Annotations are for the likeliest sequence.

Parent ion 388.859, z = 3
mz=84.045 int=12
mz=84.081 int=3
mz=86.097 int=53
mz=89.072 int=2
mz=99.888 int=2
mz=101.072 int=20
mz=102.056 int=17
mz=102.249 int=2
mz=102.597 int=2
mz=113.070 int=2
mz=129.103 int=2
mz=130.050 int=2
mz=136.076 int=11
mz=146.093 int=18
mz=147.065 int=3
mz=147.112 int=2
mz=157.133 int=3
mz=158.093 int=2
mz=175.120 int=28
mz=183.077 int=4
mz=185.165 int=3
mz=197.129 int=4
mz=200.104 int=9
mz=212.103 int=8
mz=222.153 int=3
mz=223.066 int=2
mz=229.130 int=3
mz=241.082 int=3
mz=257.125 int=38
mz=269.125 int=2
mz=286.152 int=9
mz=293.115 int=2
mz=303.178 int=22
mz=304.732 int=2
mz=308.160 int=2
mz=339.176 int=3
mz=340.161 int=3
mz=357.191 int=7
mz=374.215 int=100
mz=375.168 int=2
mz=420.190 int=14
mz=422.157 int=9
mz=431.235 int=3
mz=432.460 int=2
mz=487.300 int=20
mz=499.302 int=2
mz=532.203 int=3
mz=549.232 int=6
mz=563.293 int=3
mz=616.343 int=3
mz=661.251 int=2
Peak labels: y3+ 374.215 | immonium L/I 86.097 | b2+ 257.125 | y1+ 175.120 | y2+ 303.178 | y4+ 487.300 | a1+ 101.072 | immonium E 102.056 | b3+ 420.190 | immonium E-H2O 84.045 | immonium Y 136.076 | y2-NH3+ 286.152 | int. YEE 422.157 | int. AQ 200.104 | y3-NH3+ 357.191 | b4+ 549.232 | y5+ 616.343 | a2+ 229.130 | b4-NH3+ 532.203 | b5-NH3+ 661.251 | y1-NH3+ 158.093 | int. YE 293.115
First choice: [+57.0215]-AQYEEIAQR 0.70

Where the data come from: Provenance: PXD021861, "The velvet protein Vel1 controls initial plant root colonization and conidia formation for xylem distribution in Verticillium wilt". Sample source (organism): Verticillium dahliae JR2. The peptides result from digestion with trypsin. Instrument used: Q Exactive HF. The peak lists were processed by MaxQuant, which moves fragments of known charge to their 1+ m/z.